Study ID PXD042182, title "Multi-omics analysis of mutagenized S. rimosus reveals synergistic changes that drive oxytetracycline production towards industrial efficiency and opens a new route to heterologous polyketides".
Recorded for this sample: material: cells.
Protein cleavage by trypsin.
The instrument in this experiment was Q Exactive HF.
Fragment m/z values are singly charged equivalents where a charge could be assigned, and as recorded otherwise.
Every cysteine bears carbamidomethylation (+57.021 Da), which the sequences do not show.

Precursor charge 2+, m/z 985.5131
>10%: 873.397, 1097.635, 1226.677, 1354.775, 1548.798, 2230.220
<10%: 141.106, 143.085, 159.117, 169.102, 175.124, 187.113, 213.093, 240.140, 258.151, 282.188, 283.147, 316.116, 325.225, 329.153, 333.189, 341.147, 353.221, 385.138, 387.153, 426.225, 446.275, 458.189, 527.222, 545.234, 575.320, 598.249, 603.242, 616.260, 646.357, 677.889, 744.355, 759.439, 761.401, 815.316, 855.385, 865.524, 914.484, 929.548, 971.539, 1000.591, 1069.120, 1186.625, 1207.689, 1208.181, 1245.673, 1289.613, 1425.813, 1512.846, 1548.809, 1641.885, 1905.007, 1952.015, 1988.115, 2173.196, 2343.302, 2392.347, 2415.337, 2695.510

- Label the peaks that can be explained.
  333.19: y3 +SAR, 446.28: y4 +L, 575.32: y5 +E, 646.36: y6 +A, 759.44: y7 +L, 929.55: y9 +GL, 1000.59: y10 +A, 1097.64: y11 +P, 1226.68: y12 +E, 1354.78: y13 +K, 677.89: y13 2+, 1425.81: y14 +A, 1512.85: y15 +S, 1641.89: y16 +E, 914.48: y18 2+ +AD, 458.19: b5, 616.26: b7 +SA, 744.36: b8 +K, 873.40: b9 +E, 598.25: b7-H2O, 855.39: b9-H2O, 316.12: internal ADE, 387.15: internal AADE

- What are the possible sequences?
  AAADESAKEPAGLLAELSAR
Conf.: firm